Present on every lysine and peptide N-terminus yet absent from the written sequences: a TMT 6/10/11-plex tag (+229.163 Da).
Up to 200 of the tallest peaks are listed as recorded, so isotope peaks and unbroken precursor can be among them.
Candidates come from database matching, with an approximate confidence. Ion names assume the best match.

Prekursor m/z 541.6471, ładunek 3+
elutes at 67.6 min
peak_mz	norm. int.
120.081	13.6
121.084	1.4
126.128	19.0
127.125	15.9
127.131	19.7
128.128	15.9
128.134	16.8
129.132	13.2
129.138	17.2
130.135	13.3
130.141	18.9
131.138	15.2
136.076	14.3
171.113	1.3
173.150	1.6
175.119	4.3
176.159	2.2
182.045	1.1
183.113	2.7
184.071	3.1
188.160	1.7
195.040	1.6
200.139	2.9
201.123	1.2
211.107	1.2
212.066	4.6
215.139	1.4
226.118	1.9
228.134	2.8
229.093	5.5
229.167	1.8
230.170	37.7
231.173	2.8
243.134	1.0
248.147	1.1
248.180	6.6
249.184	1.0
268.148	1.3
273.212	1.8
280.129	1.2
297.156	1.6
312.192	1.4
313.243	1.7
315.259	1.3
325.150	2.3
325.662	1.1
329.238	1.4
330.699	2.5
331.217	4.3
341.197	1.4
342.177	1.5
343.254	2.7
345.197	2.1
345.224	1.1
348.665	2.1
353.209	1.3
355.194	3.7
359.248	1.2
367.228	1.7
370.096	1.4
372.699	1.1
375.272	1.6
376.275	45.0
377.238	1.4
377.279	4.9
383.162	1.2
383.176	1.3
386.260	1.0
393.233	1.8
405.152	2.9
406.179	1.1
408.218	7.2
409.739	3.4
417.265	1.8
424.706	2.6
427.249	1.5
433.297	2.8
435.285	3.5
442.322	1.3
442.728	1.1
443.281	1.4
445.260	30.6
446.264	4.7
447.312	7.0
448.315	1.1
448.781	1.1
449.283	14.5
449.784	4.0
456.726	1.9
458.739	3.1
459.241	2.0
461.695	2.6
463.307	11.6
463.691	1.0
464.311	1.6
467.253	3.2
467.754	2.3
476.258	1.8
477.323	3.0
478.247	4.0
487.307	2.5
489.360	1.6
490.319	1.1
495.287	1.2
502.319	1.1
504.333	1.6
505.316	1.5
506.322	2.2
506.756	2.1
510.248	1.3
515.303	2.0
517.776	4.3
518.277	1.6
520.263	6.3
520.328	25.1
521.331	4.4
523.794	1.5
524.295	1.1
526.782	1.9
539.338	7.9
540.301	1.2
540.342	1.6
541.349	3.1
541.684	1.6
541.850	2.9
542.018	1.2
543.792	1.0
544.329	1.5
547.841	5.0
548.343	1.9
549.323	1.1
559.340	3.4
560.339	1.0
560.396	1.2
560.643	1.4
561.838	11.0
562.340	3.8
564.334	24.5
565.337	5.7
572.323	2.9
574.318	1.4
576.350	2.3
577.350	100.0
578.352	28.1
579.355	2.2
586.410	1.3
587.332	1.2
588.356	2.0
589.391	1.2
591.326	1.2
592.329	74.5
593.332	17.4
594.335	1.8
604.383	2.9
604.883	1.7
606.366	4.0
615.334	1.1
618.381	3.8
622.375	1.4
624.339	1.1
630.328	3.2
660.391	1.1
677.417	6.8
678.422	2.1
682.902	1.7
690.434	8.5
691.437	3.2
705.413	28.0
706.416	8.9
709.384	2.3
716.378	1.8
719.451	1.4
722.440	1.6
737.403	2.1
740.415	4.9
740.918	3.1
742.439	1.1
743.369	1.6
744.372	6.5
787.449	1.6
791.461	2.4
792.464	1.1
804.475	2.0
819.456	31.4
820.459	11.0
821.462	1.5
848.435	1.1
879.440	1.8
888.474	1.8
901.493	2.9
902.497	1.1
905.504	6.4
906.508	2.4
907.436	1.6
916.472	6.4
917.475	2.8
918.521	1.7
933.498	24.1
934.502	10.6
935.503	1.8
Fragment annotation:
m/z 120.081: immonium F
m/z 121.084: immonium F isotope
m/z 126.128: tag reporter
m/z 127.125: tag reporter
m/z 127.131: tag reporter
m/z 128.128: tag reporter
m/z 128.134: tag reporter
m/z 129.132: tag reporter
m/z 129.138: tag reporter
m/z 130.135: tag reporter
m/z 130.141: tag reporter
m/z 131.138: tag reporter
m/z 171.113: internal LG
m/z 200.139: internal IN-CO
m/z 228.134: internal IN
m/z 229.093: internal NN
m/z 230.170: whole tag
m/z 231.173: whole tag isotope
m/z 331.217: b1
m/z 342.177: internal INN
m/z 359.248: y1-NH3
m/z 376.275: y1
m/z 377.279: y1 isotope
m/z 417.265: a2
m/z 427.249: b2-H2O
m/z 445.260: b2
m/z 446.264: b2 isotope
m/z 463.307: y2
m/z 464.311: y2 isotope
m/z 502.319: y3-H2O
m/z 520.328: y3
m/z 521.331: y3 isotope
m/z 559.340: y4-H2O
m/z 560.339: y4-H2O isotope
m/z 564.334: a3
m/z 565.337: a3 isotope
m/z 574.318: b3-H2O
m/z 577.350: y4
m/z 578.352: y4 isotope
m/z 579.355: y4 2nd isotope
m/z 592.329: b3
m/z 593.332: b3 isotope
m/z 594.335: b3 2nd isotope
m/z 677.417: a4
m/z 678.422: a4 isotope
m/z 690.434: y5
m/z 691.437: y5 isotope
m/z 705.413: b4
m/z 706.416: b4 isotope
m/z 787.449: y6-NH3
m/z 791.461: a5
m/z 792.464: a5 isotope
m/z 804.475: y6
m/z 819.456: b5
m/z 820.459: b5 isotope
m/z 821.462: b5 2nd isotope
m/z 901.493: y7-NH3
m/z 902.497: y7-NH3 isotope
m/z 905.504: a6
m/z 906.508: a6 isotope
m/z 916.472: b6-NH3
m/z 917.475: b6-NH3 isotope
m/z 918.521: y7
m/z 933.498: b6
m/z 934.502: b6 isotope
m/z 935.503: b6 2nd isotope
ID: TNFINNLGGSK
Confidence: 99%
PTMs: only the fixed ones; Calculated mass: 1621.9194 Da; Precursor mass error: +0.1 ppm; Intensity explained: 71%; Backbone bonds with an ion: 10 of 10; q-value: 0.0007; Protein: Nicastrin (Nct, Q9VC27); Position in protein: 223-233; Organism: Drosophila melanogaster; Observed mass: 1621.919 Da
Another precursor seems to contribute: DGLDNYLETK (3+), giving y2 477.323, b3 515.303, y3 606.366, b4 630.328, y4 719.451, b5 744.372, b6 907.436

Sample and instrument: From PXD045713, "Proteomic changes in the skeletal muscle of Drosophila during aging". Sample origin: Drosophila melanogaster. Sample details: run type: fraction series; strain: w1118; material: thorax (skeletal muscle), male; mixed conditions: age 1 week and 8 weeks; fraction: 8. The protease used was trypsin. MS instrument: Orbitrap Fusion | fragmentation: HCD.